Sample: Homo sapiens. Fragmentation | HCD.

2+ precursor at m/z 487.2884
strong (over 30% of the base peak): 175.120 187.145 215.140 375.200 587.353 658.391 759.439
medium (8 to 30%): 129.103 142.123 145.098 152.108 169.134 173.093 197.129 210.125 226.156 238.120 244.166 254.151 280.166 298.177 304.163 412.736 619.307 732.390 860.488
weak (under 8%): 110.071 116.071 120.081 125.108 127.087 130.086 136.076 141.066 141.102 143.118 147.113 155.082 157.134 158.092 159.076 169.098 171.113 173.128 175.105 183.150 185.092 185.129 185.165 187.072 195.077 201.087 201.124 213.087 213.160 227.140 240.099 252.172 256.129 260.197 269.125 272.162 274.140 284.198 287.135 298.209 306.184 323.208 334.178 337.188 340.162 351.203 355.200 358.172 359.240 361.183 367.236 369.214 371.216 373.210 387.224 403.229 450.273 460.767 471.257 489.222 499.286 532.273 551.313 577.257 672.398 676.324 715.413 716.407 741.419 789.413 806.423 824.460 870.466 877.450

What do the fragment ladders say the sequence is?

Charge 2+ and m/z 487.2884 put the neutral mass of the precursor at 972.562 Da.

The y ladder begins at 19.018 (water plus a proton) and is read from the C-terminus:
y1 175.120: +156.102 = R
y2 304.163: +129.043 = E
y3 375.200: +71.037 = A
y5 587.353: +212.153 = possibly L/I + V (order not shown)
y6 658.391: +71.038 = A
y7 759.439: +101.048 = T
y8 860.488: +101.049 = T
From: last y ion; to: whole peptide (MH+); difference: 113.08 = L/I

b series, read from the N-terminus, beginning at a proton (1.007):
b2 215.140: +214.133 = possibly L/I + T (order not shown)
b4 387.224: +172.084 = possibly A + T (order not shown)

So far the sequence reads LTTA<212.153>AER, with masses in place of the unread parts. Leu and Ile weigh the same, so both are written L.

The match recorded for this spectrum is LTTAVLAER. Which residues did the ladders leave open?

212.153 = VL (calculated 212.152)
Whole peptide: calculated 972.560 Da, measured 972.562.

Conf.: 99%
Fragment matches: 143.118 internal AV-CO, 145.098 internal TA-CO, 155.082 internal TA-H2O, 157.134 internal LA-CO, 158.092 y_1-NH3, 171.113 internal AV, 173.093 internal TA, 175.120 y_1, 185.129 internal LA, 185.165 internal VL-CO, 187.145 a_2, 197.129 b_2-H2O, 201.087 internal AE, 213.160 internal VL, 215.140 b_2, 254.151 internal TAV-H2O, 256.129 internal TTA-H2O, 272.162 internal TAV, 274.140 internal TTA, 284.198 internal AVL, 287.135 y_2-NH3, 298.177 b_3-H2O, 304.163 y_2, 358.172 y_3-NH3, 369.214 b_4-H2O, 371.216 y_7-H2O++, 373.210 internal TTAV, 375.200 y_3, 387.224 b_4, 471.257 y_4-NH3, 587.353 y_5, 658.391 y_6, 759.439 y_7, 860.488 y_8